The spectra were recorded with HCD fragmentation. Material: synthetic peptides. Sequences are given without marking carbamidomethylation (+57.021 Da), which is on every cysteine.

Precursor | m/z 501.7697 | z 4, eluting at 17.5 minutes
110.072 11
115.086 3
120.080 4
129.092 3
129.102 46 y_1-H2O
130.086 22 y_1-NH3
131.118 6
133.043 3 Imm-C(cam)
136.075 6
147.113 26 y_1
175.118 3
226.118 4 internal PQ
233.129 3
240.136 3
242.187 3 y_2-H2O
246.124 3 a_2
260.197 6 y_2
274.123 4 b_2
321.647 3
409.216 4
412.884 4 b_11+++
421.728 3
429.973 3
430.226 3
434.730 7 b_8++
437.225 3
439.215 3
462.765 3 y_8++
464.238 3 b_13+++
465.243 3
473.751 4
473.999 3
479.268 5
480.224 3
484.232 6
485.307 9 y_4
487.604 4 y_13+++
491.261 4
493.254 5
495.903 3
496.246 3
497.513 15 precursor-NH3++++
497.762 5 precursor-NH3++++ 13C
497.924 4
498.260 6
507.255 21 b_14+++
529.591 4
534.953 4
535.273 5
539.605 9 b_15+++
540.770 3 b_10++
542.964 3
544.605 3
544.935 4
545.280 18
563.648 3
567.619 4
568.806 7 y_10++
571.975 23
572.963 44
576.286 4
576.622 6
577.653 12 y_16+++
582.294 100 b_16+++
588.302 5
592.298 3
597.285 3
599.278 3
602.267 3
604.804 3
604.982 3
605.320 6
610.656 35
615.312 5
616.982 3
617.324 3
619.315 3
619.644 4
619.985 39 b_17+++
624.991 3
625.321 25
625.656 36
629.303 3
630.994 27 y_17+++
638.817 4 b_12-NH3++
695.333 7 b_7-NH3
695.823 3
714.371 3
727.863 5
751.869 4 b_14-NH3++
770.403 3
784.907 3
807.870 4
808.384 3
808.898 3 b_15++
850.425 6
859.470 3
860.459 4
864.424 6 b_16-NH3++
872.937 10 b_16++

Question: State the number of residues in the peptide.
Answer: Its length is 18 residues.

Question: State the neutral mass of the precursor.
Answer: Neutral mass: 2003.050 Da; formula: (m/z − 1.00728) × 4.

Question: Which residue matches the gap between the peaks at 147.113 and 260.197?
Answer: Gap 113.084: leucine or isoleucine (L/I), residue mass 113.084.

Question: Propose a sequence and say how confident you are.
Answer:
  LCGGRPARPDRGPEPQLK (prob. 99%)